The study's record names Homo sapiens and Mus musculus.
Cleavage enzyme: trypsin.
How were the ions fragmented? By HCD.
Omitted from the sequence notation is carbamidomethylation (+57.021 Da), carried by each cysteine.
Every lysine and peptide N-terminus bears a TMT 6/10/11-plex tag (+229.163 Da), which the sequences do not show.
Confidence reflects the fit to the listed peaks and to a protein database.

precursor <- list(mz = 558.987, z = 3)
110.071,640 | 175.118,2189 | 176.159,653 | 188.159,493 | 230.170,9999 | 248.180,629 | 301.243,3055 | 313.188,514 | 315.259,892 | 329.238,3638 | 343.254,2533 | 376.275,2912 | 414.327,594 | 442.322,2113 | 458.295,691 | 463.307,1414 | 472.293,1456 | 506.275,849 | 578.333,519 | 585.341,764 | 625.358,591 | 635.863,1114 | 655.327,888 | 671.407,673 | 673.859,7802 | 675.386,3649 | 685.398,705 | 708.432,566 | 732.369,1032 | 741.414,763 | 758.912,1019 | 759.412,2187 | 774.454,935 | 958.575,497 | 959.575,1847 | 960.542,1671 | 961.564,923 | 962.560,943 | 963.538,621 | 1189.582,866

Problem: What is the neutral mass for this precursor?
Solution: 1673.939 Da, obtained as 3 × (m/z − 1.00728).

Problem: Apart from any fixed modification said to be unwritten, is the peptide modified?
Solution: No modifications to list.

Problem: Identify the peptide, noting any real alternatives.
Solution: VPCKPETVMR
Confidence in the match: near certain, 99%

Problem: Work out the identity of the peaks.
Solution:
175.118,y1
506.275,y4
732.369,y6
673.859,y9²⁺
329.238,b1
472.293,b4²⁺
585.341,b6²⁺
635.863,b7²⁺
685.398,b8²⁺
301.243,a1
230.170,cleaved tag